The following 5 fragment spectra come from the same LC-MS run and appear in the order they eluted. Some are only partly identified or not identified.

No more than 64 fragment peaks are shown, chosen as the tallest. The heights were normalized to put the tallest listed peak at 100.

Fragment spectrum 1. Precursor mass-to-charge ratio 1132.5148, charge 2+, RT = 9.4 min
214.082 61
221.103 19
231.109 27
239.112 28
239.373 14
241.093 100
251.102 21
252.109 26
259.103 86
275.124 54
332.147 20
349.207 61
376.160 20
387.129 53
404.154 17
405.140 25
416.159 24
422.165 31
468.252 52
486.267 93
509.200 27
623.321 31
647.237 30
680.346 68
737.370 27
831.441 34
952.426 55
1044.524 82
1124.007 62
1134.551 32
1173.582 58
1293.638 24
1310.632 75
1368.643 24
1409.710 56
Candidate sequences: {"[+57.0215]-NSYSC[+57.0215]SVVHEGLHNHHTTK": "75%"}
Interpreted peaks: 221.103 -> int(HT-H2O) | 231.109 -> a2 | 239.112 -> int(HT) | 241.093 -> b2-H2O | 251.102 -> int(SY) | 252.109 -> int(HN) | 259.103 -> b2 | 275.124 -> int(HH) | 349.207 -> y3 | 404.154 -> b3-H2O | 405.140 -> b3-NH3 | 422.165 -> b3 | 468.252 -> y4-H2O | 486.267 -> y4 | 509.200 -> b4 | 623.321 -> y5 | 737.370 -> y6 | 1044.524 -> y9 | 1124.007 -> p-NH3++ | 1173.582 -> y10 | 1310.632 -> y11 | 1409.710 -> y12

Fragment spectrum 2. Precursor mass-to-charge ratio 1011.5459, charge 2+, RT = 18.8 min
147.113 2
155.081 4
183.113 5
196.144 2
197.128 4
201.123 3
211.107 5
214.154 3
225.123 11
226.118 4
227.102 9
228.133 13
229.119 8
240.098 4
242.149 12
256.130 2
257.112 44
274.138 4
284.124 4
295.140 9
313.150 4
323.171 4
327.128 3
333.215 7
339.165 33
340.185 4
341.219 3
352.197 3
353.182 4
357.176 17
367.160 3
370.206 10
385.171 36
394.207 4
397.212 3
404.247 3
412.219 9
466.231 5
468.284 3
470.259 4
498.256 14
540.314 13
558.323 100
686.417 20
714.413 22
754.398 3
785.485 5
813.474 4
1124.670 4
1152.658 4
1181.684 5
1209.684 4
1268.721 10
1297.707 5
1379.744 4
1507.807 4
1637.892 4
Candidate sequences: {"[+27.9949]-EVQLQQSGPELVKPGASVK": "90%"}
Interpreted peaks: 147.113 -> y1 | 155.081 -> int(GP) | 214.154 -> int(QL-CO) | 226.118 -> int(PGA) | 227.102 -> int(PE) | 228.133 -> int(VQ) | 229.119 -> a2 | 242.149 -> int(QL) | 257.112 -> b2 | 284.124 -> int(GPE) | 313.150 -> int(PGAS) | 333.215 -> y3 | 340.185 -> int(PEL) | 341.219 -> int(VQL) | 357.176 -> a3 | 367.160 -> b3-H2O | 370.206 -> int(QLQ) | 385.171 -> b3 | 404.247 -> y4 | 412.219 -> int(PGASV) | 470.259 -> a4 | 498.256 -> b4 | 540.314 -> y6-H2O | 558.323 -> y6 | 686.417 -> y7 | 754.398 -> y15-NH3++ | 785.485 -> y8 | 1124.670 -> y11 | 1181.684 -> y12 | 1268.721 -> y13 | 1379.744 -> y14-NH3 | 1507.807 -> y15-NH3 | 1637.892 -> y16

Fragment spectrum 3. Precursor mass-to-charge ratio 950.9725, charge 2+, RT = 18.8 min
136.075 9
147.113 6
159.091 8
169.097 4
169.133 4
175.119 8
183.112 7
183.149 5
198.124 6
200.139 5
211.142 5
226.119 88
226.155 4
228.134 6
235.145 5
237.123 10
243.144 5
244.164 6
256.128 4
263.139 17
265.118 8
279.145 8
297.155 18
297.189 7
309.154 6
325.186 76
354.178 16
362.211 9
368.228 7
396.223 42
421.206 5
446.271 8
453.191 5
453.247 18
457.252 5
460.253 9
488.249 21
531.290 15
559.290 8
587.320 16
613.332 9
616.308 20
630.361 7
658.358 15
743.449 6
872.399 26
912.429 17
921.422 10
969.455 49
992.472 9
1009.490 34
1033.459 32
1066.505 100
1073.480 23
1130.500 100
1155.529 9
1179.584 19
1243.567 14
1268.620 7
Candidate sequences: {"APQVYVLPPPEEE[+57.0215]M[+15.9949]TK": "25%", "APQVYVLPPPEE[+57.0215]EM[+15.9949]TK": "25%", "APQVYVLPPPE[+57.0215]EEM[+15.9949]TK": "20%"}
Interpreted peaks, assuming the first: 136.075 -> Y immonium | 147.113 -> y1 | 169.097 -> b2 | 279.145 -> b3-H2O | 297.155 -> b3 | 325.186 -> int(PQV) | 368.228 -> a4 | 396.223 -> b4 | 421.206 -> int(PPPE) | 488.249 -> int(PQVY) | 531.290 -> a5 | 559.290 -> b5 | 587.320 -> int(PQVYV) | 630.361 -> a6 | 658.358 -> b6 | 872.399 -> y7-CH4SO | 969.455 -> y8-CH4SO | 1033.459 -> y8 | 1066.505 -> y9-CH4SO | 1130.500 -> y9 | 1179.584 -> y10-CH4SO | 1243.567 -> y10

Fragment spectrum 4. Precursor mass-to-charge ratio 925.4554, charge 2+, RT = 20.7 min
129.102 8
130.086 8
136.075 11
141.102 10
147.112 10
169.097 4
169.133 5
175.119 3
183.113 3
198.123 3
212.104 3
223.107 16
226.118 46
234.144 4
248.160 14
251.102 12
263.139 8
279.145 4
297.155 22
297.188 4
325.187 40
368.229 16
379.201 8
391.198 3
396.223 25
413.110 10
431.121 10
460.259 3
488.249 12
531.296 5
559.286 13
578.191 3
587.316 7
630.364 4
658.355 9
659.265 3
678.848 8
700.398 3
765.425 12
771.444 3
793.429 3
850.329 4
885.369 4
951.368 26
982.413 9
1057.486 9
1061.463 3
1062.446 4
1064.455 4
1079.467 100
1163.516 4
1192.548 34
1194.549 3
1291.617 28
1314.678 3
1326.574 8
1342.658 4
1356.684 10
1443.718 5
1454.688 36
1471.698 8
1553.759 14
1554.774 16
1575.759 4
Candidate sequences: {"APQVYVLPPPEEEMTK + a sodium ion in place of a proton (+21.982 Da) (site open)": "90%"}
Interpreted peaks: 129.102 -> y1-H2O | 130.086 -> y1-NH3 | 136.075 -> Y immonium | 141.102 -> a2 | 147.112 -> y1 | 169.097 -> b2 | 198.123 -> int(PQ-CO) | 226.118 -> int(PQ) | 248.160 -> y2 | 263.139 -> int(VY) | 279.145 -> b3-H2O | 297.155 -> b3 | 325.187 -> int(PQV) | 368.229 -> a4 | 379.201 -> y3 | 391.198 -> int(QVY) | 396.223 -> b4 | 488.249 -> int(PQVY) | 559.286 -> b5 | 587.316 -> int(PQVYV) | 630.364 -> a6 | 658.355 -> b6 | 659.265 -> y5 | 700.398 -> int(PQVYVL) | 771.444 -> b7 | 885.369 -> y7 | 982.413 -> y8 | 1061.463 -> y9-H2O | 1062.446 -> y9-NH3 | 1079.467 -> y9 | 1192.548 -> y10 | 1291.617 -> y11 | 1342.658 -> b12 | 1443.718 -> a13 | 1454.688 -> y12 | 1471.698 -> b13 | 1553.759 -> y13 | 1554.774 -> y13 13C

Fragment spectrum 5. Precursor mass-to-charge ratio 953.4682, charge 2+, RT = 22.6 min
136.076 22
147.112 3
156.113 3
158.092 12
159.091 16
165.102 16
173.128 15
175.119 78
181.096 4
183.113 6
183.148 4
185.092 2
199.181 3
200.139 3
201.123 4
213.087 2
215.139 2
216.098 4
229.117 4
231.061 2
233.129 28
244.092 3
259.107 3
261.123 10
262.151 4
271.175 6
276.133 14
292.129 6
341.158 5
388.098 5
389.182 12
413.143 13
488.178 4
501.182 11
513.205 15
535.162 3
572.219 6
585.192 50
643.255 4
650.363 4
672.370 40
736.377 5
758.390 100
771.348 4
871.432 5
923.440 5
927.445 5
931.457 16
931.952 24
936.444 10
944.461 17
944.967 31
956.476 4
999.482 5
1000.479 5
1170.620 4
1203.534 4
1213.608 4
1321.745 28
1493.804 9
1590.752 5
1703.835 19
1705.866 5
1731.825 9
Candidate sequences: no confident match

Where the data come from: The sample was sourced from Homo sapiens. Nuclear extracts of stably transfected MCF-7 cells immunoprecipitated with anti-PTEN or normal IgG antibody, then LC-MS/MS on a Q Exactive. Recorded for this sample: strain: MCF-7; material: nuclear extract; extract: immunoprecipitate. Digestion of the proteins employed trypsin. For these measurements the instrument was Q Exactive and fragmentation was done by HCD.